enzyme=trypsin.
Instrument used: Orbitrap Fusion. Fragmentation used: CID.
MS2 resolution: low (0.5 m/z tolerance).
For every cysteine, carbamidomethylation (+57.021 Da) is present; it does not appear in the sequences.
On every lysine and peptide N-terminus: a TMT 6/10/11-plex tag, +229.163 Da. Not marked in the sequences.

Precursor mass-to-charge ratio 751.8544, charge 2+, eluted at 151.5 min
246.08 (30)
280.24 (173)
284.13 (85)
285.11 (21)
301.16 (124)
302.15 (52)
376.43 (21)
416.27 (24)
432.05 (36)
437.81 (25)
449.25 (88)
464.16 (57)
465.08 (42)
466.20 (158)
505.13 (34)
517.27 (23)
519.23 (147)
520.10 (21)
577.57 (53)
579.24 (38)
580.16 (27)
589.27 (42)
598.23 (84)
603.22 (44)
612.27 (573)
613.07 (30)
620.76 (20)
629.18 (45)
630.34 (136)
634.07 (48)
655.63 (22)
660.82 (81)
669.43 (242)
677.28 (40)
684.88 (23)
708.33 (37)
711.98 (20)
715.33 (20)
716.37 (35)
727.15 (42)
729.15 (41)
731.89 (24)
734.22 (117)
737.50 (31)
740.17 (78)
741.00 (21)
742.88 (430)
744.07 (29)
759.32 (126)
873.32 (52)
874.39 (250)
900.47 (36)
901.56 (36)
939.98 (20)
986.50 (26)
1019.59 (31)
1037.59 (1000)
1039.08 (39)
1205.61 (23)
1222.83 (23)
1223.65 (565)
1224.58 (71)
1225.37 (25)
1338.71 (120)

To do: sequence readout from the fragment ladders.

For the precursor at m/z 751.8544 in charge state 2+, the neutral mass is 1501.694 Da.

Beginning at water plus a proton (19.018), read the y ions from the C-terminus:
y2 280.24: +261.22 = possibly C(+57.02) + T, or F + N, or M(+15.99) + N (order not shown)
y3 466.20: +185.96 = W
y4 629.18: +162.98 = Y
y6 873.32: +244.14 = possibly D + E, or F + P, or L/I + M, or M(+15.99) + P (order not shown)
y7 986.50: +113.18 = L/I
MH+ minus the last y ion: 516.20 = possibly M + R, or T + W, after taking off the terminal +229.16 (order not shown)

b ions in order from the N-terminus, measured from a proton (1.007):
b ion 416.27: +415.26 = possibly W, or A + D, or E + G, or S + V, after taking off the terminal +229.16 (order not shown)
b ion 517.27: +101.00 = T
b ion 630.34: +113.07 = L/I
b ion 759.32: +128.98 = E
b ion 874.39: +115.07 = D
b ion 1037.59: +163.20 = Y
b ion 1223.65: +186.06 = W
Subtract the last b ion from the whole peptide (MH+, less water): 261.04 = possibly C(+57.02) + T, or F + N, or M(+15.99) + N (order not shown)

These singly charged ions give only part of the sequence: <gap 415.26>TLEDYW<gap 261.22>. L stands for leucine or isoleucine, which have the same mass.

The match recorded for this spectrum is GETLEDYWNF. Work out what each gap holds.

- [+229.1629]-GE: calculated 415.227, observed 415.26
- NF: calculated 261.111, observed 261.22
Its calculated mass is 1501.693 Da, and the precursor gives 1501.694.

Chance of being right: 0.99
Matched peaks:
  280.24 y2
  416.27 b2
  449.25 y3-NH3
  466.20 y3
  517.27 b3
  612.27 b4-H2O or y4-NH3
  629.18 y4
  630.34 b4
  742.88 p-H2O++
  759.32 b5
  873.32 y6
  874.39 b6
  986.50 y7
  1019.59 b7-H2O
  1037.59 b7
  1205.61 b8-H2O
  1223.65 b8
  1224.58 b8 isotope